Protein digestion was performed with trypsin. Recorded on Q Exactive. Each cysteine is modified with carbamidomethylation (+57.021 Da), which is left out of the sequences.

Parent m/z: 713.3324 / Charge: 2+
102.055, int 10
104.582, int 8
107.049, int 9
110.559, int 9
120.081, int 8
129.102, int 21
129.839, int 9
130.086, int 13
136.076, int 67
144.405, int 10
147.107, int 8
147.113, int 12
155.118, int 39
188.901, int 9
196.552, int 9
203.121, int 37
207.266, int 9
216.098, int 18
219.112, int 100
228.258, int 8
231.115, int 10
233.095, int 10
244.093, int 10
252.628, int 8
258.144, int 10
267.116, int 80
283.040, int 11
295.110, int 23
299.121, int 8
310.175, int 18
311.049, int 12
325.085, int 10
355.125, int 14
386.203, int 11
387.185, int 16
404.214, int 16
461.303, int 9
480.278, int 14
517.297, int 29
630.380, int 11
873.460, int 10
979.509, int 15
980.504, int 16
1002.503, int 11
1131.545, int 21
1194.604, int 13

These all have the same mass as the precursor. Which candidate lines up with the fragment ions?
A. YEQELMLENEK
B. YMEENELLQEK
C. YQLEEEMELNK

B
Looking at matched b and y ions, we get 1 for A, 8 for B and 1 for C.

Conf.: high
Ion assignments: 147.113 -> y1, 404.214 -> y3, 517.297 -> y4, 630.380 -> y5, 873.460 -> y7, 1002.503 -> y8, 1131.545 -> y9, 295.110 -> b2, 129.102 -> y1-H2O, 130.086 -> y1-NH3, 258.144 -> y2-H2O, 386.203 -> y3-H2O, 387.185 -> y3-NH3, 267.116 -> a2, 102.055 -> immonium E, 136.076 -> immonium Y